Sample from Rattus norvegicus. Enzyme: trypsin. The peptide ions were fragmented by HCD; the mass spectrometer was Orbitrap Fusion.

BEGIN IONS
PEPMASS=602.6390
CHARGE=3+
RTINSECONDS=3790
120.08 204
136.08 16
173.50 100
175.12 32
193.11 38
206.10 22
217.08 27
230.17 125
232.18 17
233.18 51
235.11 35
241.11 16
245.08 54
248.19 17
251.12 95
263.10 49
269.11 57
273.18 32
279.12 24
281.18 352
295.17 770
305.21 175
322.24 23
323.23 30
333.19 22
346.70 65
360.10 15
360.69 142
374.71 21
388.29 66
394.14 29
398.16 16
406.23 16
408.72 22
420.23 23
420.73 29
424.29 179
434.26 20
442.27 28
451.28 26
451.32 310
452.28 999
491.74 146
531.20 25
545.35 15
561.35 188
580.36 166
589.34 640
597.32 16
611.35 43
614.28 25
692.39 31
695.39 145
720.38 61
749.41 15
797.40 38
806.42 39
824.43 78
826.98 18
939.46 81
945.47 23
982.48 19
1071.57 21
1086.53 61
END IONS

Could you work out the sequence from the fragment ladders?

Precursor record: m/z 602.6390 | charge 3+ | neutral mass 1804.895 Da.

Take water plus a proton (19.018) as the start and read the y series from the C-terminus:
y1 451.32: +432.30 = K(+304.21)
y2 580.36: +129.04 = E
y3 695.39: +115.03 = D
y4 824.43: +129.04 = E
y5 939.46: +115.03 = D
y6 1086.53: +147.07 = F
Last y ion to MH+: 719.37 = a gap (residues unknown)

b-ion series, N-terminus onward, starting at 1.007 (a proton):
b1 452.28: +451.27 = F with the terminal +304.21
b2 589.34: +137.06 = H
b3 720.38: +131.04 = M
b5 982.48: +262.10 = perhaps D + F, or M + M (order unknown)

The peptide assignment is [TMTpro]-FHMFDEDEK[TMTpro], for which the calculated mass is 1804.895 Da.

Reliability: confident, 99%
Assignments: 452.28 = b1+; 295.17 = b2++; 589.34 = b2+; 451.32 = y1+; 120.08 = F immonium; 561.35 = a2+; 424.29 = a1+; 305.21 = tag ion; 580.36 = y2+; 491.74 = b5++; 695.39 = y3+; 360.69 = b3++; 251.12 = int MF-CO; 939.46 = y5+; 824.43 = y4+; 1086.53 = y6+; 720.38 = b3+; 269.11 = int HM; 245.08 = int DE; 263.10 = int FD; 806.42 = y4-H2O+; 235.11 = int FD-CO; 692.39 = a3+; 394.14 = int MFD; 217.08 = int DE-CO; 531.20 = int HMFD; 279.12 = int MF; 982.48 = b5+; 241.11 = int HM-CO; 360.10 = int DED